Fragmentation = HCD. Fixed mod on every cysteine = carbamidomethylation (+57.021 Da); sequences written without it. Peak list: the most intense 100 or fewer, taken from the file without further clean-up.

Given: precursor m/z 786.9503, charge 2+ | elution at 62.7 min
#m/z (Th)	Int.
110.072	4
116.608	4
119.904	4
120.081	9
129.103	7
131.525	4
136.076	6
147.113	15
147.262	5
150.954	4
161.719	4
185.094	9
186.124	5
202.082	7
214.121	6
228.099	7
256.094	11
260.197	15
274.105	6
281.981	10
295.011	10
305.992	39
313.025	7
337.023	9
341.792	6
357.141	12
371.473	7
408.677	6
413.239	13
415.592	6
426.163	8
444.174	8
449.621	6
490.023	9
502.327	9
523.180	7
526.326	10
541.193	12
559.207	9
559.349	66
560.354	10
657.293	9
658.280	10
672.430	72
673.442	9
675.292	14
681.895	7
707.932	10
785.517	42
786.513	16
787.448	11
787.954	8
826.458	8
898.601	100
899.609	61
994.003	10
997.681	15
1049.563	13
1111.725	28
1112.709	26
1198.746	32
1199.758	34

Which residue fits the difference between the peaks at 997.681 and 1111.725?
Measured gap 114.044 versus residue mass 114.043: a match to asparagine (N).

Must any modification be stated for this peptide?
No modification to report.

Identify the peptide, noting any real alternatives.
  DGTTSNVLIIGELLK | 0.99

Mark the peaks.
y1-18 (129.103); y1 (147.113); internal NV-28 (186.124); internal SN (202.082); internal NV (214.121); b3-18 (256.094); y2 (260.197); b3 (274.105); b4-18 (357.141); internal IIGE (413.239); b5-18 (444.174); y4 (502.327); b6-17 (559.207); y5 (559.349); y5 iso1 (560.354); b7-18 (657.293); b7-17 (658.280); y6 (672.430); b7 (675.292); y8 (898.601); y8 iso1 (899.609); y9 (997.681); y10 (1111.725); y11 (1198.746); y11 iso1 (1199.758)

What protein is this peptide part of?
T-complex protein 1 subunit zeta (CCT6A, P40227), residues 90 to 104; it is shared, with other genes numbering 1.

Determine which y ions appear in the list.
y1, y2, y4, y5, y6, y8, y9, y10 and y11.

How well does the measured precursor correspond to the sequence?
m/z (calc) = 786.9458; error = +5.7 ppm.

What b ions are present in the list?
b3 and b7.